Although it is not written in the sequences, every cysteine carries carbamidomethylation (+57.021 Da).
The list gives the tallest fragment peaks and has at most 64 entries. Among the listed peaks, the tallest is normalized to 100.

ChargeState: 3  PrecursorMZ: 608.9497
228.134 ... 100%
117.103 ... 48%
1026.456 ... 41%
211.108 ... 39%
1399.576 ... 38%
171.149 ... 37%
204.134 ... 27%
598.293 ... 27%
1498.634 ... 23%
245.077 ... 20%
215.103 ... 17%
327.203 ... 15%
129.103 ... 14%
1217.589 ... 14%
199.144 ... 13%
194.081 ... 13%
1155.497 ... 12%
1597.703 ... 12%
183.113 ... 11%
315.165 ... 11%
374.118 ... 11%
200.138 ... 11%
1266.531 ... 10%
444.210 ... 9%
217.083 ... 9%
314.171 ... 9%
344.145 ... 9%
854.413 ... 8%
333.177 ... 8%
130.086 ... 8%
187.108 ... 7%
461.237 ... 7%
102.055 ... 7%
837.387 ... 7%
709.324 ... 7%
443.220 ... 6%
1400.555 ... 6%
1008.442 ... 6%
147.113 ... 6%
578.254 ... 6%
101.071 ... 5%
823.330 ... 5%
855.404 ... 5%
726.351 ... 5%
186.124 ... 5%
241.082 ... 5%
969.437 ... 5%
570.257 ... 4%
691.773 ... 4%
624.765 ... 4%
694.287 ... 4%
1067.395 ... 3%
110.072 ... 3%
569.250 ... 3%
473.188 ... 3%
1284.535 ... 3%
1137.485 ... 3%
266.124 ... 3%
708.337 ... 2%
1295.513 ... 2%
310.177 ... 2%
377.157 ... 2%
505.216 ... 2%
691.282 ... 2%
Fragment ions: 147.113 = y1 +K | 204.134 = y2 +G | 333.177 = y3 +E | 461.237 = y4 +Q | 598.293 = y5 +H | 726.351 = y6 +Q | 854.413 = y7 +Q | 969.437 = y8 +D | 1026.456 = y9 +G | 1155.497 = y10 +E | 578.254 = y10++ | 1284.535 = y11 +E | 1399.576 = y12 +D | 1498.634 = y13 +V | 1597.703 = y14 +V | 228.134 = b2 +VQ | 327.203 = b3 +V | 129.103 = y1-H2O | 130.086 = y1-NH3 | 186.124 = y2-H2O | 187.108 = y2-NH3 | 315.165 = y3-H2O | 443.220 = y4-H2O | 444.210 = y4-NH3 | 708.337 = y6-H2O | 709.324 = y6-NH3 | 837.387 = y7-NH3 | 1008.442 = y9-H2O | 505.216 = y9-NH3++ | 1137.485 = y10-H2O | 569.250 = y10-H2O++ | 1266.531 = y11-H2O | 691.282 = y12-H2O++ | 691.773 = y12-NH3++ | 211.108 = b2-NH3 | 310.177 = b3-NH3 | 200.138 = a2 | 171.149 = int VV-CO | 199.144 = int VV | 215.103 = int VD | 217.083 = int DE-CO | 245.077 = int DE | 266.124 = int QH | 314.171 = int VVD | 344.145 = int VDE | 374.118 = int DEE | 473.188 = int VDEE | 101.071 = Imm-Q | 102.055 = Imm-E | 110.072 = Imm-H
Sequences that fit: {"VQVVDEEGDQQHQEGK": "99%"}
PTMs: none
Elemental formula: C74H117N23O31
Calculated monoisotopic mass: 1823.8286 Da
Share of listed intensity explained: 83%
Cleavages seen: 14 of 15
Source protein: Transcription factor Sp3 (SP3, Q02447)
Location: 578-593
Taxon: Homo sapiens
Neutral mass: 1823.827 Da
Order taken from the database: V1-Q2

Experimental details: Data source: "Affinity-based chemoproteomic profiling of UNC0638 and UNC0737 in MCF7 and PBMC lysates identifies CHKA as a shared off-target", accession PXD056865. Sampled organism(s): Homo sapiens. Enzymatic digestion was performed using trypsin. Instrument: Q Exactive. These are deconvoluted peaks, so an ion of higher charge, the precursor included, can appear at its 1+ m/z.